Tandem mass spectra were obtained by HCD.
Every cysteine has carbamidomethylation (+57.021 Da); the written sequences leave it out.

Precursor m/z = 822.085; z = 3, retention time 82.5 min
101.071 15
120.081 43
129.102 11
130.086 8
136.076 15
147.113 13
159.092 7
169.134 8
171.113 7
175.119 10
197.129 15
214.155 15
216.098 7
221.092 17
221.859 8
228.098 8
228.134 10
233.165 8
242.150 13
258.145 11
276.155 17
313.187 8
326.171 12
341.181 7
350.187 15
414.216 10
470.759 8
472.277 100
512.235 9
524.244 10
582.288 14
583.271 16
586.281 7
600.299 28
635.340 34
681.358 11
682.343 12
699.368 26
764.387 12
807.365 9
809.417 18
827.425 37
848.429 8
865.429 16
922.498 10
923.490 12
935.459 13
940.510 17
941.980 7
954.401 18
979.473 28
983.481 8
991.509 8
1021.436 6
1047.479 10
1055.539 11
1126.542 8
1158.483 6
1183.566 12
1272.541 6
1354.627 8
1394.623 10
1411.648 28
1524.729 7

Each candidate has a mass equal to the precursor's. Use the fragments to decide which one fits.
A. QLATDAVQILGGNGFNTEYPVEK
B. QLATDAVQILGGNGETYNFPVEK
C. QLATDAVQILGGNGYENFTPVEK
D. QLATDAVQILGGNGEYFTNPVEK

QLATDAVQILGGNGFNTEYPVEK, choice A. b and y ions with a match: 18 for A, 14 for B, 14 for C and 14 for D.

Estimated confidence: 0.99
Peaks accounted for:
mz,ion
101.071,a1+
120.081,immonium F
129.102,y1-H2O+
130.086,y1-NH3+
136.076,immonium Y
147.113,y1+
169.134,internal PV-CO
171.113,internal AV
197.129,internal PV
214.155,a2+
216.098,internal NT
228.134,internal VQ
242.150,b2+
258.145,y2-H2O+
276.155,y2+
313.187,b3+
326.171,internal PVE
472.277,y4+
512.235,b5-NH3+
582.288,b6-H2O+
583.271,b6-NH3+
600.299,b6+
635.340,y5+
681.358,b7-H2O+
682.343,b7-NH3+
699.368,b7+
764.387,y6+
809.417,b8-H2O+
827.425,b8+
865.429,y7+
922.498,b9-H2O+
923.490,b9-NH3+
940.510,b9+
979.473,y8+
1126.542,y9+
1183.566,y10+
1354.627,y12+
1394.623,y13-NH3+
1411.648,y13+
1524.729,y14+